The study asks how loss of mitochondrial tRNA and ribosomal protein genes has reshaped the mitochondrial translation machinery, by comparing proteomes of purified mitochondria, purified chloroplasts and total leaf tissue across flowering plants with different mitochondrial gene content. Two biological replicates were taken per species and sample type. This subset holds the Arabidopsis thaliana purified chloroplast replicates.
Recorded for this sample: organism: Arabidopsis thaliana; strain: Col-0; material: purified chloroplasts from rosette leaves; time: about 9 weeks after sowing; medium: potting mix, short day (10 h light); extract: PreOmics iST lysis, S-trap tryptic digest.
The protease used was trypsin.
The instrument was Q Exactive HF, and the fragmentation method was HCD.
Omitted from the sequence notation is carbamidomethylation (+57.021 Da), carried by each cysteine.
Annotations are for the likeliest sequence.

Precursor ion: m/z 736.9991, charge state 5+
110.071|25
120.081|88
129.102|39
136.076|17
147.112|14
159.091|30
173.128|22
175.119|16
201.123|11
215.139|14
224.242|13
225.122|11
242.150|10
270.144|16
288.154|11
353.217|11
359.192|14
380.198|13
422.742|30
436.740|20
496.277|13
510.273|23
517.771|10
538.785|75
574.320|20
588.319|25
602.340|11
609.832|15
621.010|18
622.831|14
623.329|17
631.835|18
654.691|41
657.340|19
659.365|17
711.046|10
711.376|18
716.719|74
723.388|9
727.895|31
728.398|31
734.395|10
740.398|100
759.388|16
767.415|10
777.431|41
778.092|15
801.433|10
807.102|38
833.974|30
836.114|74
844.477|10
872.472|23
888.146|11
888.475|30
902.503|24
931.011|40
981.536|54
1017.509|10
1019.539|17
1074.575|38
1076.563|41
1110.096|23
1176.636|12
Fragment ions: immonium H at 110.071, immonium F at 120.081, immonium Y at 136.076, immonium W at 159.091, internal LS-CO at 173.128, y1 at 175.119, internal LS at 201.123, internal SSL-H2O at 270.144, internal SSL at 288.154, internal AIPA at 353.217, internal SSLA at 359.192, b7++ at 380.198, b8++ at 436.740, b9++ at 510.273, y9++ at 517.771, b10++ at 538.785, b11++ at 588.319, y11++ at 609.832, y17+++ at 621.010, b12-H2O++ at 622.831, b12-H2O++ isotope at 623.329, b12++ at 631.835, y18+++ at 654.691, y12++ at 659.365, y19+++ at 716.719, y13++ at 727.895, y13++ isotope at 728.398, y20+++ at 740.398, b7 at 759.388, b15++ at 767.415, y14++ at 777.431, y21+++ at 778.092, y22+++ at 807.102, y15++ at 833.974, y23+++ at 836.114, a8 at 844.477, b8 at 872.472, y25+++ at 888.146, y25+++ isotope at 888.475, y16++ at 902.503, y17++ at 931.011, y18++ at 981.536, y9-NH3 at 1017.509, b9 at 1019.539, y19++ at 1074.575, b10 at 1076.563, y20++ at 1110.096
Ranked matches:
- LNHHLSGLFGVSSLAWTGHLVHVAIPASRGEYVR [0.99]
Elemental formula: C168H258N50O44 | Calculated mass: 3679.9488 Da | Error: +2.8 ppm | Intensity explained: 84% | Bond coverage: 19 of 33 | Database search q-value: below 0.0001 | Order taken from the database: L1-G7, A24-I25, P26-V33